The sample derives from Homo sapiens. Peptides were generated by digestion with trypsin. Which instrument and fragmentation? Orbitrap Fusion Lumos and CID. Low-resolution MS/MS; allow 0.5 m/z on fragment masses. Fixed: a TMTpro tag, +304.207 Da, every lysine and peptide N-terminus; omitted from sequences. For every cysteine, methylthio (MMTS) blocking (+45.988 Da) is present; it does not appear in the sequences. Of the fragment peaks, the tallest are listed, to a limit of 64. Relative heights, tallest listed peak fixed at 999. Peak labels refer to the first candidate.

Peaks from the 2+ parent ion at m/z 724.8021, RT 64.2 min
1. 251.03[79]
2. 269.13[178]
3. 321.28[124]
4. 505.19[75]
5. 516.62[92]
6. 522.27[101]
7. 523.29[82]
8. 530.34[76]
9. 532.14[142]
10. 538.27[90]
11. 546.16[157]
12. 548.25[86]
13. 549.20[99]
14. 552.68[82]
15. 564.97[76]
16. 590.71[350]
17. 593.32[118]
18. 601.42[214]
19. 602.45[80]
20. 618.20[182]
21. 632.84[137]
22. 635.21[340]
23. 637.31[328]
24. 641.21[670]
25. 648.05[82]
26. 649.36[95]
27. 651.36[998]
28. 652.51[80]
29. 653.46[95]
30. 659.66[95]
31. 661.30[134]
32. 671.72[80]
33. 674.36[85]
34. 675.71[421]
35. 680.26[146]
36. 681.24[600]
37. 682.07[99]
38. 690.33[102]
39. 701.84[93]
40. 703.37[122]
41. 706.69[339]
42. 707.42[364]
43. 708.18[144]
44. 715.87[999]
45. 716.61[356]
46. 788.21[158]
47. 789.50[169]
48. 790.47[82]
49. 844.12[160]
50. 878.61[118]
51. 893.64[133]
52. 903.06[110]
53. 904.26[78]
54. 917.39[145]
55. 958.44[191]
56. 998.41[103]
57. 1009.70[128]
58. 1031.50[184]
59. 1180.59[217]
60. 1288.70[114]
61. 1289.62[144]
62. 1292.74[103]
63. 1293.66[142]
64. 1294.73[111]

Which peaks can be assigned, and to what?
  251.03 y2-H2O
  269.13 y2
  532.14 y4
  546.16 b2
  661.30 b3
  715.87 precursor-H2O 2+
  716.61 precursor-NH3 2+
  788.21 y6
  789.50 b4
  790.47 b4 13C
  903.06 y7
  904.26 y7 13C
  917.39 b5
  998.41 y8-H2O
  1031.50 b6
  1180.59 b7

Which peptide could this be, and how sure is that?
QIDQQNCTC
Certainty: confident